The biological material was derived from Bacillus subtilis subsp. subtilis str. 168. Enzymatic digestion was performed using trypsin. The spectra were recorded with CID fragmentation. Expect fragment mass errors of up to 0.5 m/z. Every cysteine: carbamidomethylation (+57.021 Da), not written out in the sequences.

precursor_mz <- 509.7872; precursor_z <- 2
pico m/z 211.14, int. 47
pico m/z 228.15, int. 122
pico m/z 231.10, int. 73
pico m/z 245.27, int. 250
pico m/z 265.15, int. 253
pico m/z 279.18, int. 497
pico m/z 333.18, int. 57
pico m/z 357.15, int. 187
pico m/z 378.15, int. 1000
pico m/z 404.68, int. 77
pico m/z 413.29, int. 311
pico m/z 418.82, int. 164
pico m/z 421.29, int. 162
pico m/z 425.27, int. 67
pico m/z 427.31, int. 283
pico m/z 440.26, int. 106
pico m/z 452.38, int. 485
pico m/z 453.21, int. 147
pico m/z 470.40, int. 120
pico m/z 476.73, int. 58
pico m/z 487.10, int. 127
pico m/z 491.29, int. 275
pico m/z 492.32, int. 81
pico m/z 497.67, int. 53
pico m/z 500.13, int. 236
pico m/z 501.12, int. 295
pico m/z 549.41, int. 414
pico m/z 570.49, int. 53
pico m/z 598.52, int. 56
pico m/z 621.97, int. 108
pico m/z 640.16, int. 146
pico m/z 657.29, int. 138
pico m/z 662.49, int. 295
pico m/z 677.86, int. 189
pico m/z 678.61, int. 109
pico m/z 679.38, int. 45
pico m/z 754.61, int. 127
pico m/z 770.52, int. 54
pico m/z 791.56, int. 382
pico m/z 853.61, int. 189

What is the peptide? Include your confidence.
LNEIQRVF, 99%

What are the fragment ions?
b6++ at 378.15, b4-H2O+ at 452.38, y4+ at 549.41, y6+ at 791.56, p-H2O++ at 501.12, y5+ at 662.49, y2+ at 265.15, b7+ at 853.61, b3+ at 357.15, y3+ at 421.29, b4-H2O+ isotope at 453.21, b6+ at 754.61, b2+ at 228.15, b4+ at 470.40, b5+ at 598.52, a5+ at 570.49, b2-NH3+ at 211.14

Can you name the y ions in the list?
y2, y3, y4, y5 and y6.